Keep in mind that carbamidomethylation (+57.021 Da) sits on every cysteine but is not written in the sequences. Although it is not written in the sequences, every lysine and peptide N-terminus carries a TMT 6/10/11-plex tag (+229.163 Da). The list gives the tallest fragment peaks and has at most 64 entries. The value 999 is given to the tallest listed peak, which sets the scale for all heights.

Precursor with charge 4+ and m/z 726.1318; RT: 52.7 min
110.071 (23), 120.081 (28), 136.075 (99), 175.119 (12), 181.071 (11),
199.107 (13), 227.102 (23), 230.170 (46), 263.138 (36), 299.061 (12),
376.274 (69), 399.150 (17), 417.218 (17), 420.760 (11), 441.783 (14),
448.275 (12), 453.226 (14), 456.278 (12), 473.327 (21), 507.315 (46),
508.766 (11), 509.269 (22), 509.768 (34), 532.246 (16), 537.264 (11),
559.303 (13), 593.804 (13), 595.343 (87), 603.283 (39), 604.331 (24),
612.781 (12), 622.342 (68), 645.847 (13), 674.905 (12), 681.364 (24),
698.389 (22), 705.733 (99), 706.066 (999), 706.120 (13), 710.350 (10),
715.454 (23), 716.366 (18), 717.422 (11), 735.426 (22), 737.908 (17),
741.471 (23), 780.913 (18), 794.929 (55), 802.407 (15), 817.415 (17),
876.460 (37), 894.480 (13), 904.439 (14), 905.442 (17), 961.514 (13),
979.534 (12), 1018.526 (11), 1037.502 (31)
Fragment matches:
mz,ion
175.119,y1 +R
417.218,y3 +QN
532.246,y4 +D
603.283,y5 +A
716.366,y6 +L
817.415,y7 +T
1037.502,y9 +GY
741.471,b5
645.847,b10 2+
681.364,b11 2+ +A
737.908,b12 2+ +L
794.929,b13 2+ +N
876.460,b14 2+ +Y
961.514,b16 2+ +IG
110.071,imm(H)
136.075,imm(Y)
230.170,cleaved tag
Interpretation: IIAVDPEHADALNYIGYTLADQNR
Confidence in the match: confident
Other contenders: none found
Mods: only the fixed ones; Matched intensity: 20%; Observed mass: 2900.498 Da

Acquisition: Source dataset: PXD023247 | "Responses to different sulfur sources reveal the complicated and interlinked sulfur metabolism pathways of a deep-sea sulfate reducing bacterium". Taxonomy: Oceanidesulfovibrio marinus. Protease: trypsin. Setup: Q Exactive Plus, HCD.